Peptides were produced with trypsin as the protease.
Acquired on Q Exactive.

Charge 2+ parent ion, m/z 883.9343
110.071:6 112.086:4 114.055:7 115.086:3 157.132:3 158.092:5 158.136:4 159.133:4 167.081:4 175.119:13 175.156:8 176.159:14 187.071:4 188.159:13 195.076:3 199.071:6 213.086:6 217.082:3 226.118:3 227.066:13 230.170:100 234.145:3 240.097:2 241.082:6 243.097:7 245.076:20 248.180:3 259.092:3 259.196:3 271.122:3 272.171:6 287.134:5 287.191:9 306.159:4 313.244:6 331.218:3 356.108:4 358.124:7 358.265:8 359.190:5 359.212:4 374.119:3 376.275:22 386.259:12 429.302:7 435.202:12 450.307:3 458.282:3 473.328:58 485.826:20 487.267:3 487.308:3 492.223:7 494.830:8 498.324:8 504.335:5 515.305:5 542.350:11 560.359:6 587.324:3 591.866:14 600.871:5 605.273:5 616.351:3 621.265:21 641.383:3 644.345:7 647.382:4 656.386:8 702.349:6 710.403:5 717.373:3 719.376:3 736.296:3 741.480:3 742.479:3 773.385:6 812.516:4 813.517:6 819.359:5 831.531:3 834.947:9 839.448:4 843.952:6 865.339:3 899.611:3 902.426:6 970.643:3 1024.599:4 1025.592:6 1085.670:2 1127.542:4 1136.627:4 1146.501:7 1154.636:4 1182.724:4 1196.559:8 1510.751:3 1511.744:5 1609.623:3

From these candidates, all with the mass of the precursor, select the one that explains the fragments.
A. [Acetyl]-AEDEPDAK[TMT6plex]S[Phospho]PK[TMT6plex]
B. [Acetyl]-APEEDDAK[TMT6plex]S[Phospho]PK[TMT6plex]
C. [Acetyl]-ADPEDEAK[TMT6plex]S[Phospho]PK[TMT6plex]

Option A. Matching the b and y ions to the spectrum gives 6 for A, 4 for B and 4 for C.

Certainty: high
Peak identities: {"b1": 114.055, "whole tag": 230.170, "b2": 243.097, "int. EDE-H2O": 356.108, "b3": 358.124, "y1-H2O": 358.265, "int. EDE": 374.119, "y1": 376.275, "y2": 473.328, "y5-H3PO4 2+": 485.826, "y3-H3PO4": 542.350, "y7-H3PO4 2+": 591.866, "int. PDAK[TMT6plex]": 641.383, "y8-H3PO4 2+": 656.386, "parent-H3PO4 2+": 834.947, "y4-H3PO4": 899.611, "y5-H3PO4": 970.643, "y6-H3PO4": 1085.670, "b8": 1127.542, "y7-H3PO4": 1182.724, "b9-H3PO4": 1196.559}